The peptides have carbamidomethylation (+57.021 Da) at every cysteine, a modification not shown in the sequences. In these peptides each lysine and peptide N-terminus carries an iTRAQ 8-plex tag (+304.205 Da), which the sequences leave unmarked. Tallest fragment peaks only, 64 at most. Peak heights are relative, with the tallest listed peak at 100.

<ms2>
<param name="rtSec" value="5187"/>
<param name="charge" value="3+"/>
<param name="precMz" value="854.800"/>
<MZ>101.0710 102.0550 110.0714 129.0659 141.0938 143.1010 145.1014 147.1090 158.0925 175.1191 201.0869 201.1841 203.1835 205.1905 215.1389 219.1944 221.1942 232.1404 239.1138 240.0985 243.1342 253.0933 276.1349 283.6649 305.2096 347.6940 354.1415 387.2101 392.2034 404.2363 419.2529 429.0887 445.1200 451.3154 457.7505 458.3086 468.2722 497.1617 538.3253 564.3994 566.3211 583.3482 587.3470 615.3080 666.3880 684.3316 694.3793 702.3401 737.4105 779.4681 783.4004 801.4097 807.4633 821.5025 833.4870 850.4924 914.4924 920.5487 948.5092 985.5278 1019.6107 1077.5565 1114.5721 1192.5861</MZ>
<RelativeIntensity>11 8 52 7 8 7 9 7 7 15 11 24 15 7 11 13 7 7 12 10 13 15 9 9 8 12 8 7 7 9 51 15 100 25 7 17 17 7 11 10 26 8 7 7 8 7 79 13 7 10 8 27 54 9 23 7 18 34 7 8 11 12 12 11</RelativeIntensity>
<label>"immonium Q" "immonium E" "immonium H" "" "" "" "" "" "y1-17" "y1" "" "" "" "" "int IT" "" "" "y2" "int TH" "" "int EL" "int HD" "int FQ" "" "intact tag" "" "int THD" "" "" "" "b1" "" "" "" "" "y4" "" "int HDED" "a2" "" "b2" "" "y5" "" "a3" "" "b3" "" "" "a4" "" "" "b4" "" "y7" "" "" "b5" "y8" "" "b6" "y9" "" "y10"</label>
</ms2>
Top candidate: NFQLLVITHDEDFVELLGR (confident)
Modified residues: only the fixed ones | Chemical formula: C110[13C]7H184N29[15N]O34 | Theoretical neutral mass: 2561.3796 Da | Share of listed intensity explained: 53% | Bond coverage: 14 of 18 | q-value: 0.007

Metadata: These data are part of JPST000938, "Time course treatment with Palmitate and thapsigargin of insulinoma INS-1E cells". The sample comes from Rattus rattus. Conditions of this sample: material: INS-1E insulinoma cells; strain: INS-1E. Enzyme used for proteolysis: trypsin. Peptides were fragmented with HCD and the spectra were recorded on LTQ Orbitrap Velos.